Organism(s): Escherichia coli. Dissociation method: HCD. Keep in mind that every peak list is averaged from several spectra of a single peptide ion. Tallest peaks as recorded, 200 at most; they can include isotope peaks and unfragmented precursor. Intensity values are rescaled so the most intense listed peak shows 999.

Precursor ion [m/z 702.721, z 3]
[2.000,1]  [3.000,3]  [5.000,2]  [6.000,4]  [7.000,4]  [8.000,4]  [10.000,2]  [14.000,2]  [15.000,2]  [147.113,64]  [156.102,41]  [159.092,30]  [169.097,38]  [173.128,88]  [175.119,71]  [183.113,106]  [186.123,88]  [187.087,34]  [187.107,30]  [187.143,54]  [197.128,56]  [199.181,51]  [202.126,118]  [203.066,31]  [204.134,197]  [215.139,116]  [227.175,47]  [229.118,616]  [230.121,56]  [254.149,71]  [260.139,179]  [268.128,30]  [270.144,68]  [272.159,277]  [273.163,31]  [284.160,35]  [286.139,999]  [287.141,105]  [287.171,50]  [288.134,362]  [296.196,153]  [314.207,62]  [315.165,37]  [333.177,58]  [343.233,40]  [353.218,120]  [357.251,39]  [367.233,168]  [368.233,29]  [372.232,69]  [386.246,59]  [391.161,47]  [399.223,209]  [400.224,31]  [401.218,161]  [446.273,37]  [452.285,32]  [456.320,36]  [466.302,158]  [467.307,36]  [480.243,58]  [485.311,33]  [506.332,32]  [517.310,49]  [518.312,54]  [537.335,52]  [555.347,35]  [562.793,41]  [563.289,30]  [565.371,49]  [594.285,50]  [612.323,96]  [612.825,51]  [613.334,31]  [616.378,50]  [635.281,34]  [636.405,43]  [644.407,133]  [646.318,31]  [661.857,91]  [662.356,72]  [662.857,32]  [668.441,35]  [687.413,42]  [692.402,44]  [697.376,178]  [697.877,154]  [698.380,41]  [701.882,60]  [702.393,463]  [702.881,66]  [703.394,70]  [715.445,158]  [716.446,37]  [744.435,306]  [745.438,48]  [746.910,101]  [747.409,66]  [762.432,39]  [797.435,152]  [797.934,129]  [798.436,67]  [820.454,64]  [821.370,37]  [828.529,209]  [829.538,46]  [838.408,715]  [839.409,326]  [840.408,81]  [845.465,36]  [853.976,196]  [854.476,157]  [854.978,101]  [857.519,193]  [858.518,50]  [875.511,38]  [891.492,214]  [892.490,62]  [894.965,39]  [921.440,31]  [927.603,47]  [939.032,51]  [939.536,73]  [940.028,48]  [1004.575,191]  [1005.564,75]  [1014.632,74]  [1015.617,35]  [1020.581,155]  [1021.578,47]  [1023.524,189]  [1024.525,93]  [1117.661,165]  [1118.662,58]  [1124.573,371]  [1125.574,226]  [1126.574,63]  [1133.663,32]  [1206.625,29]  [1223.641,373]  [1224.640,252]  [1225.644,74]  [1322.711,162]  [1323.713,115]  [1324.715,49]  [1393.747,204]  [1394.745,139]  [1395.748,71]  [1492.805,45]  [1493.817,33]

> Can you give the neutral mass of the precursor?
Result 2105.141 Da; calc: (m/z − 1.00728) × 3.

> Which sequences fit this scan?
DLGILTVAVVTK[Carboxymethyl]PFNFEGK (confident, 99%)

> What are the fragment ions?
y1	147.11
y2-H2O	186.12
y2-NH3	187.11
y2	204.13
b2	229.12
b2 13C	230.12
internal TVA-H2O	254.15
b3-H2O	268.13
internal TVA	272.16
internal TVA 13C	273.16
b3	286.14
b3 13C	287.14
internal LTV-H2O	296.20
internal LTV	314.21
y3-H2O	315.17
y3	333.18
internal NFE	391.16
b4	399.22
b4 13C	400.22
y4	480.24
y5	594.29
internal PFNFE	635.28
y7	838.41
y7 13C	839.41
y7 13C2	840.41
y15-H2O++	845.47